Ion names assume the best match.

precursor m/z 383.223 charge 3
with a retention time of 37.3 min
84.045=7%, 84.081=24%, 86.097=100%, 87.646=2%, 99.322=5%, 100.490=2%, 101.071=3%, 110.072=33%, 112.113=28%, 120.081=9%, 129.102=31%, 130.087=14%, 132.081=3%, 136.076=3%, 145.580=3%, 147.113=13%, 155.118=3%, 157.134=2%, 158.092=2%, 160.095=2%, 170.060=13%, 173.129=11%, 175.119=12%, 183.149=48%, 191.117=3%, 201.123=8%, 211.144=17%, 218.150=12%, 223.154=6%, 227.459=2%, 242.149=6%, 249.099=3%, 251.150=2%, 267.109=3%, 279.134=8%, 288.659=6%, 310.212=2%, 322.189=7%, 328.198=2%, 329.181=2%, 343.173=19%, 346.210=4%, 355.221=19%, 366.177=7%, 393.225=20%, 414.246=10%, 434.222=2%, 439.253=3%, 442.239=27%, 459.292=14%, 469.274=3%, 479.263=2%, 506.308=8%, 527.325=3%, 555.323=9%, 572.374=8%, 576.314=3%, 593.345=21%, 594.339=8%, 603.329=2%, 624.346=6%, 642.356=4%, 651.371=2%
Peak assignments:
- 175.119: y1+ +R
- 322.189: y2+ +F
- 393.225: y3+ +A
- 506.308: y4+ +L
- 593.345: y5+ +S
- 343.173: b3+ +RGE
- 442.239: b4+ +V
- 555.323: b5+ +L
- 642.356: b6+ +S
- 158.092: y1-NH3+
- 576.314: y5-NH3+
- 288.659: y5-NH3++
- 624.346: b6-H2O+
- 414.246: a4+
- 84.045: imm. E-H2O
- 86.097: imm. L/I
- 120.081: imm. F
Peptide call: RGEVLSLAFR (confidence 99%)
Intensity explained: 41%
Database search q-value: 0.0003
Protein: Ribosomal RNA-processing protein 9 (RRP9, Q06506)
Protein positions: 280-289
Neutral mass: 1146.647 Da

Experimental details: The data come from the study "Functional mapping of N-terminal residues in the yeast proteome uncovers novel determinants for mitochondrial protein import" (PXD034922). The sample is from Saccharomyces cerevisiae. Sample details: strain: BY4741; material: cells; genotype: ARD1-protein A tagged; treatment: bait Ard1p (NatA); extract: IgG affinity purification of translating ribosomes (sel-TRAP). Digested with trypsin. The spectra come from Q Exactive, and fragmentation was by HCD.